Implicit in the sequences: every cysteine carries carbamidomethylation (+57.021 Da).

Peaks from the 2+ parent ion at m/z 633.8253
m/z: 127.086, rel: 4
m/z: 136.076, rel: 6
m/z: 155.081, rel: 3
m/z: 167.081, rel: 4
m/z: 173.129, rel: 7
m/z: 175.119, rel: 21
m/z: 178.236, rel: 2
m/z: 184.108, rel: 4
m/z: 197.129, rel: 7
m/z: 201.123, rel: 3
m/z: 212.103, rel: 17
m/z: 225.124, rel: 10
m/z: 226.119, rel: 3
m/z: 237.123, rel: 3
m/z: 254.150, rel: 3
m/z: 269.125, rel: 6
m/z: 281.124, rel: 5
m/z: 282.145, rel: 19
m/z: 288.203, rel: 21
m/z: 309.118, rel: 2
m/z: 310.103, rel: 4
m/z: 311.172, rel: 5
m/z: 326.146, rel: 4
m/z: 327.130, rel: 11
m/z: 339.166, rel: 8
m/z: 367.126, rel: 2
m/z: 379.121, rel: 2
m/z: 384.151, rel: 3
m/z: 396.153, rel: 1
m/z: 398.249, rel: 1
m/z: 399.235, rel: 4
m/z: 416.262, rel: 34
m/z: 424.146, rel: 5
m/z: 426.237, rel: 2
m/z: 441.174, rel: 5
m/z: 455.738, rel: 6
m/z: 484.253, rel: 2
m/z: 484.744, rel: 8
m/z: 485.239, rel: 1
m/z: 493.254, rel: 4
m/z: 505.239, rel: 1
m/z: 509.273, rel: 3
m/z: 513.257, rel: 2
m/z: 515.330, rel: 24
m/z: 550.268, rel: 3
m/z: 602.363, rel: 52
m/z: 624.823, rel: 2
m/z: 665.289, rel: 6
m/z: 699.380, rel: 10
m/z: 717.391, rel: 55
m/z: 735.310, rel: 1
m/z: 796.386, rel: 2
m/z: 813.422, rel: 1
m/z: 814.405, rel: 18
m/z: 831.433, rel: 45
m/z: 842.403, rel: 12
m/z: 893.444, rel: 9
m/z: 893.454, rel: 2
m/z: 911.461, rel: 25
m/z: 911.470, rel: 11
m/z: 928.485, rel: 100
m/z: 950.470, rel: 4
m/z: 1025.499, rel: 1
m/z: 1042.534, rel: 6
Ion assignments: 127.09 -> internal GP-CO, 155.08 -> internal GP, 175.12 -> y1, 184.11 -> internal PN-CO, 197.13 -> a2, 212.10 -> internal PN, 225.12 -> b2, 254.15 -> a3, 269.13 -> internal GPN, 282.15 -> b3, 288.20 -> y2, 311.17 -> a4, 326.15 -> internal GGPN, 327.13 -> internal PND, 339.17 -> b4, 384.15 -> internal GPND, 398.25 -> y3-H2O, 399.24 -> y3-NH3, 416.26 -> y3, 455.74 -> y8-H2O++, 484.25 -> y9-H2O++, 484.74 -> y9-NH3++, 493.25 -> y9++, 513.26 -> y10-NH3++, 515.33 -> y4, 550.27 -> b6, 602.36 -> y5, 624.82 -> precursor-H2O++, 665.29 -> b7, 699.38 -> y6-H2O, 717.39 -> y6, 813.42 -> y7-H2O, 814.41 -> y7-NH3, 831.43 -> y7, 911.46 -> y8-NH3, 928.49 -> y8, 1025.50 -> y10-NH3, 1042.53 -> y10
What it could be:
1. (pyro)-QIGGPNDSVQLR [0.99]
Modified residues: cyclisation to pyroglutamate on the N-terminus | Precursor error: -0.3 ppm | Share of listed intensity explained: 84% | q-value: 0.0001 | Observed mass: 1265.636 Da

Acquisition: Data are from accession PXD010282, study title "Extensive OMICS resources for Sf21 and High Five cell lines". Species in the dataset: Spodoptera frugiperda and Trichoplusia ni. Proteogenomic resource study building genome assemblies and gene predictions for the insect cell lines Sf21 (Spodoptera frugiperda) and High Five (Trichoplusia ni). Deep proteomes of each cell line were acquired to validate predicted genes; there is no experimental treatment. The sample: strain: High Five; material: cells; extract: tryptic peptides, high pH reversed-phase prefractionated; method: MaxQuant Andromeda peak list, HCD FTMS. Proteins were subjected to digestion with trypsin. Charge deconvolution was applied to those fragments whose charge was readable.